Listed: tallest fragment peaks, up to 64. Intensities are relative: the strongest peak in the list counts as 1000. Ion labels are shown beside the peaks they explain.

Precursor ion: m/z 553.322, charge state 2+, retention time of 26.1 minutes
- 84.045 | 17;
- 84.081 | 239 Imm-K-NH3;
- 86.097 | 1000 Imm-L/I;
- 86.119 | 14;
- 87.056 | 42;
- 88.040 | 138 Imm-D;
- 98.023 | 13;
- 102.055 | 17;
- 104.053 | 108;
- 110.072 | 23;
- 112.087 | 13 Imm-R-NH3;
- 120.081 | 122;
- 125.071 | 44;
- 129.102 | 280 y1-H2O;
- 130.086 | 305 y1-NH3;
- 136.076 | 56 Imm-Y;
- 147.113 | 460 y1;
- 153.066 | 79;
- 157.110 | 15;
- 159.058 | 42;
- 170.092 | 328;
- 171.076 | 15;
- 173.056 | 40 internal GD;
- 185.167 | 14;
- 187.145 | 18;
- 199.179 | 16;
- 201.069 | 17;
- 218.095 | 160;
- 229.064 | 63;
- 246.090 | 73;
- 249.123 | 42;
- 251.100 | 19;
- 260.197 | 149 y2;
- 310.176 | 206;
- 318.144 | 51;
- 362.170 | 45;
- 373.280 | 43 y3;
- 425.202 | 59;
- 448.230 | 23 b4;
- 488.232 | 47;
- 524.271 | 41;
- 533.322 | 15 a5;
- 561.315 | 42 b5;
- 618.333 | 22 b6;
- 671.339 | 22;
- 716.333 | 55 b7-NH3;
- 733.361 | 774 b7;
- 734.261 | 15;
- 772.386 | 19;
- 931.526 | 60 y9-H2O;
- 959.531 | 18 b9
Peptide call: RYAGIGDIIK [very strong, 99%]
Molecular formula: C50H84N14O14
Monoisotopic mass: 1104.6291 Da
Share of listed intensity explained: 67%
Backbone bonds with an ion: 6 of 9
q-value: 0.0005
Precursor neutral mass: 1104.629 Da
Probable co-eluting peptide: NMSTFVDYK [z=2] - b2 at 246.090; y2 at 310.176; y3 at 425.202; y4 at 524.271; y5 at 671.339; y6 at 772.386

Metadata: The proteins had been digested by trypsin. Spectra were acquired on Q Exactive.